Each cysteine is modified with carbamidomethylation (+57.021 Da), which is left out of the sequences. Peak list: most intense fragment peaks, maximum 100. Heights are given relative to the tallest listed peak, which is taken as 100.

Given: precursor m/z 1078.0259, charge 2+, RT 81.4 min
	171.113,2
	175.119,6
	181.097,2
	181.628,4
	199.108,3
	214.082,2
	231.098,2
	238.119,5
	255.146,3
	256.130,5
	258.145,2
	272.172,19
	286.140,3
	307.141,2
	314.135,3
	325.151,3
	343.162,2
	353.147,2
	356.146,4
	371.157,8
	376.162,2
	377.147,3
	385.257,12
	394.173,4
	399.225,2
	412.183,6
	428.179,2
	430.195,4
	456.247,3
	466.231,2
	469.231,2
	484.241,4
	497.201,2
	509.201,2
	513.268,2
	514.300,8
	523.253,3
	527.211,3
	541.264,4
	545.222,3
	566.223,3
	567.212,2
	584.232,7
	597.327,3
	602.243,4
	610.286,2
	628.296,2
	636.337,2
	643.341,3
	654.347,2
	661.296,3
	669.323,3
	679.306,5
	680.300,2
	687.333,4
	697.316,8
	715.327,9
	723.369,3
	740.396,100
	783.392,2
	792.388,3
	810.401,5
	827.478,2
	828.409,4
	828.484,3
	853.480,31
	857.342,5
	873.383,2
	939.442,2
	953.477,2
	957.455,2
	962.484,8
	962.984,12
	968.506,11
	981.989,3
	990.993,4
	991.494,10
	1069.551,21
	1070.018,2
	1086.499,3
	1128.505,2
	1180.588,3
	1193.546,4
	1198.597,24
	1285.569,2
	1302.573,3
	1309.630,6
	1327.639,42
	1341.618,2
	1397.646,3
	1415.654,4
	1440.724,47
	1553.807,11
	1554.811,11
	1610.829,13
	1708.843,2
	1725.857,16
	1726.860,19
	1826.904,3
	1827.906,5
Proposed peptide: SSGPTN[Deamidated]GIIEETDIPEELPR, 99%
Precursor error: +2.1 ppm
Bonds covered: 18 of 19
Stretches of unproven order: none
Peaks accounted for: 171.113 [internal GI], 175.119 [y1], 181.097 [internal PT-H2O], 199.108 [internal PT], 214.082 [b3-H2O], 231.098 [internal ET], 238.119 [internal GPT-H2O], 255.146 [y2-NH3], 256.130 [internal GPT], 272.172 [y2], 286.140 [internal N[Deamidated]GI], 314.135 [internal PTN[Deamidated]], 343.162 [internal SGPT], 356.146 [internal PEE], 371.157 [internal GPTN[Deamidated]], 385.257 [y3], 399.225 [internal N[Deamidated]GII], 412.183 [b5-H2O], 430.195 [b5], 469.231 [internal IPEE], 484.241 [internal PTN[Deamidated]GI], 514.300 [y4], 527.211 [b6-H2O], 545.222 [b6], 584.232 [b7-H2O], 597.327 [internal PTN[Deamidated]GII], 602.243 [b7], 643.341 [y5], 687.333 [a8], 697.316 [b8-H2O], 715.327 [b8], 723.369 [y6-NH3], 740.396 [y6], 810.401 [b9-H2O], 828.409 [b9], 853.480 [y7], 939.442 [b10-H2O], 953.477 [y17-H2O++], 957.455 [b10], 962.484 [y17++], 962.984 [y17++ 13C], 968.506 [y8], 981.989 [y18-H2O++], 990.993 [y18++], 1069.551 [y9], 1086.499 [b11], 1180.588 [y10-H2O], 1198.597 [y10], 1302.573 [b13], 1309.630 [y11-H2O], 1327.639 [y11], 1397.646 [b14-H2O], 1415.654 [b14], 1440.724 [y12], 1553.807 [y13], 1554.811 [y13 13C], 1610.829 [y14], 1708.843 [y15-NH3], 1725.857 [y15], 1726.860 [y15 13C], 1826.904 [y16], 1827.906 [y16 13C]

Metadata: The sample comes from Cricetulus griseus. The sample: strain: CHO-K1GS (non-antibody producing); material: cell pellet; medium: CD FortiCHO with 4 mM L-glutamine; treatment: cycloheximide before harvest; dose: 100 µg/ml for 5 min; time: 96 h (exponential phase). Protein cleavage by trypsin. Spectra were recorded on Orbitrap Eclipse using HCD fragmentation.